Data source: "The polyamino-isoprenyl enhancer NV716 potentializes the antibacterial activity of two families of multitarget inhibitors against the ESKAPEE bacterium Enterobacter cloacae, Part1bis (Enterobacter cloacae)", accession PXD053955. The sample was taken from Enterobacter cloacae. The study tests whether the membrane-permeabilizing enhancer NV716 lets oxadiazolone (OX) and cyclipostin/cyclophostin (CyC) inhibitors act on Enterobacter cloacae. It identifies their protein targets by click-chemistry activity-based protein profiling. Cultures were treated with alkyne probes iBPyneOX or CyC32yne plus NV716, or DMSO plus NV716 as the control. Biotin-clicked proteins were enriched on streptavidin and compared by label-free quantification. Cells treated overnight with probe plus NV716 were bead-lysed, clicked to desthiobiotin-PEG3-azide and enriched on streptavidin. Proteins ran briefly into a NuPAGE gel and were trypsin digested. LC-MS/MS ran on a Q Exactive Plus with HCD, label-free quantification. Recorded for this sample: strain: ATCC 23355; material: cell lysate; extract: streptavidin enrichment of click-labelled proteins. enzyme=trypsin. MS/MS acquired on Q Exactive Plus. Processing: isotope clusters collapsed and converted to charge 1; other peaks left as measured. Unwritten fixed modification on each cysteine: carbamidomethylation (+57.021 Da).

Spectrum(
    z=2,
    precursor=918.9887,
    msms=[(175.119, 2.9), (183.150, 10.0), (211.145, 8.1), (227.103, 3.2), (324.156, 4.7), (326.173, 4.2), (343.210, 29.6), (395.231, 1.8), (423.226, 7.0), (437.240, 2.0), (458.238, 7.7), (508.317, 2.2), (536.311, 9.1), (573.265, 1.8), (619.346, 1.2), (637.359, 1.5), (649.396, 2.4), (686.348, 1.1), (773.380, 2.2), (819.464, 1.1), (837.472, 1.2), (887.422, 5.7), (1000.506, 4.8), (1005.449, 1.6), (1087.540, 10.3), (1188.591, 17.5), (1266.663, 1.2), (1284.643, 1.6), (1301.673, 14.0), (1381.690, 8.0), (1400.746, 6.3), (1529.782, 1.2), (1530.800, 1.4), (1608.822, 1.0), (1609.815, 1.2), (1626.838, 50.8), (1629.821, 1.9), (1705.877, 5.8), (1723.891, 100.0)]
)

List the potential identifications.
IPPEVLTSLNSIDDPAR (very high)

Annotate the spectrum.
1723.891 [y16], 1626.838 [y15], 343.210 [y3], 1188.591 [y11], 1301.673 [y12], 1087.540 [y10], 183.150 [a2], 536.311 [b5], 211.145 [b2], 458.238 [y4], 423.226 [internal PPEV], 1400.746 [y13], 1705.877 [y16-H2O], 887.422 [y8], 1000.506 [y9], 324.156 [internal PPE], 326.173 [internal PEV], 227.103 [internal PE], 175.119 [y1], 649.396 [b6], 773.380 [y7], 508.317 [a5], 437.240 [b4], 573.265 [y5], 1284.643 [y12-NH3], 637.359 [internal PPEVLT], 1530.800 [y14 13C], 1609.815 [y15-NH3], 1529.782 [y14], 837.472 [b8], 686.348 [y6], 819.464 [b8-H2O], 1608.822 [y15-H2O]

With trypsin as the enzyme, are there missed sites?
None were missed.

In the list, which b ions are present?
b2, b4, b5, b6 and b8.

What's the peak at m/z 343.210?
The peak at m/z 343.210 comes from y3, that is, the last 3 residues (PAR), charge 1+.